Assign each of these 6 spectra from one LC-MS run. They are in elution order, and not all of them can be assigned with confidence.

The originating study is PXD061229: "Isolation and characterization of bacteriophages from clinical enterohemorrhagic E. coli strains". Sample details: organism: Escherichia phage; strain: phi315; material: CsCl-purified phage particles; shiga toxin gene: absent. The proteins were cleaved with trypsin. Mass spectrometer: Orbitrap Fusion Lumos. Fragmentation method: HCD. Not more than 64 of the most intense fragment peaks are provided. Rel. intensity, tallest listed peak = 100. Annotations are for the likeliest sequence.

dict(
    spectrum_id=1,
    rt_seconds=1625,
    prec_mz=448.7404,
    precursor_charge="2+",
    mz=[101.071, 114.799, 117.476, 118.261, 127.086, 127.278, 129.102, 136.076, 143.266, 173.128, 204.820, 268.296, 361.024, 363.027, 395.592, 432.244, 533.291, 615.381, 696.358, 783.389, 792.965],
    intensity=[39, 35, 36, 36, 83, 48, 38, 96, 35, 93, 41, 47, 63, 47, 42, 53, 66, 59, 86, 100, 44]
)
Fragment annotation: {"432.244": "y4", "533.291": "y5", "696.358": "y6", "783.389": "y7", "129.102": "y1-H2O", "173.128": "a2", "136.076": "imm. Y"}
Candidates, best first:
1) LSYTGEVK (confidence 90%)

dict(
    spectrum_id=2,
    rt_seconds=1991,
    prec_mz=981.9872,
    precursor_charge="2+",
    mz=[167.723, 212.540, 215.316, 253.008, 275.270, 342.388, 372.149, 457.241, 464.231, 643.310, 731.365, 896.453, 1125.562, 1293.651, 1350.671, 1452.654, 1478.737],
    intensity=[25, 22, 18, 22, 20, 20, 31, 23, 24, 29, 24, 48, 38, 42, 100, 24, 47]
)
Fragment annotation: {"643.310": "y6", "896.453": "y9", "1125.562": "y12", "1293.651": "y14", "1350.671": "y15", "1478.737": "y16", "372.149": "b4", "731.365": "y16-NH3(2+)"}
Candidates, best first:
1) GEQGIQGPAGATGPVGPQGER (confidence 90%)

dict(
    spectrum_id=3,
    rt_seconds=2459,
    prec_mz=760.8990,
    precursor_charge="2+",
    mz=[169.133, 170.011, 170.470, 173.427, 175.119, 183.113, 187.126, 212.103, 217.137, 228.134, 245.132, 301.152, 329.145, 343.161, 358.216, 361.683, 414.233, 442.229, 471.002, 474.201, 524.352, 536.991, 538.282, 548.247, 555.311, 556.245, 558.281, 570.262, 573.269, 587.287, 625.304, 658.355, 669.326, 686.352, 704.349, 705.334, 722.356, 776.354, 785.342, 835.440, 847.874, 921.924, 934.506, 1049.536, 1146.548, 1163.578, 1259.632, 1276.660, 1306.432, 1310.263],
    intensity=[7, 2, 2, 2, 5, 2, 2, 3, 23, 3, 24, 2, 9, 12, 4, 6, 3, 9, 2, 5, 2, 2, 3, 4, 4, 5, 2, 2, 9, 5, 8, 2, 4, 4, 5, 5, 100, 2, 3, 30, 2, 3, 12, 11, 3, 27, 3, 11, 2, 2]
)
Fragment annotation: {"175.119": "y1", "625.304": "y5", "722.356": "y6", "361.683": "y6(2+)", "835.440": "y7", "934.506": "y8", "1049.536": "y9", "1163.578": "y10", "1276.660": "y11", "704.349": "y12(2+)", "245.132": "b2", "358.216": "b3", "587.287": "b5", "686.352": "b6", "705.334": "y6-NH3", "1146.548": "y10-NH3", "1259.632": "y11-NH3", "570.262": "b5-NH3", "669.326": "b6-NH3", "217.137": "a2", "658.355": "a6", "228.134": "int IN", "329.145": "int NDV", "343.161": "int IND", "442.229": "int INDV", "474.201": "int MIND", "548.247": "int PPTHD"}
Candidates, best first:
1) IMINDVLPPTHDR (confidence 99%)

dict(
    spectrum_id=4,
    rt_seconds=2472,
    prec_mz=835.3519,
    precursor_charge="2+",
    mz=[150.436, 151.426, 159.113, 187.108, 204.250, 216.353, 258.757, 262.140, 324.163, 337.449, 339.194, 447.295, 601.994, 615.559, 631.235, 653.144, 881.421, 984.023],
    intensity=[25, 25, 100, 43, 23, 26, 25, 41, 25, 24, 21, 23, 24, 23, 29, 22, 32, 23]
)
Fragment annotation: {"262.140": "y2", "881.421": "y7", "187.108": "b2", "159.113": "a2"}
Candidates, best first:
1) SVAGEDDDGVNWYDK (confidence 60%)

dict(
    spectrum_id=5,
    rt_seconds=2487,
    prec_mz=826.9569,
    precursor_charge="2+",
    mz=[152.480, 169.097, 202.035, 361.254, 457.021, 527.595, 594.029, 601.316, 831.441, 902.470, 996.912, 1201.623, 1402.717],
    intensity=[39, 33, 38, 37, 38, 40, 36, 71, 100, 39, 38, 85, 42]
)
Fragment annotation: {"831.441": "y7", "902.470": "y8", "1201.623": "y11", "601.316": "y11(2+)", "169.097": "int PA"}
Candidates, best first:
1) LGIPAPTTAPVC(+57.02)TVQK (confidence 60%)

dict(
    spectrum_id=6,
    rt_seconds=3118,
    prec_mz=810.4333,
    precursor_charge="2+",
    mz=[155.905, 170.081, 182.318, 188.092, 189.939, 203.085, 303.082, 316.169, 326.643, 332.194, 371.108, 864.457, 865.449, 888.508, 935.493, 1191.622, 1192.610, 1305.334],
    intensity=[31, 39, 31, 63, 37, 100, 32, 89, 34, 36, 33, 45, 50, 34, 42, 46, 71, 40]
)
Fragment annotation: {"332.194": "y3", "864.457": "y8", "935.493": "y9", "1191.622": "y12", "203.085": "b2", "316.169": "b3"}
Candidates, best first:
1) AMLLGAQALANAYGQK (confidence 90%)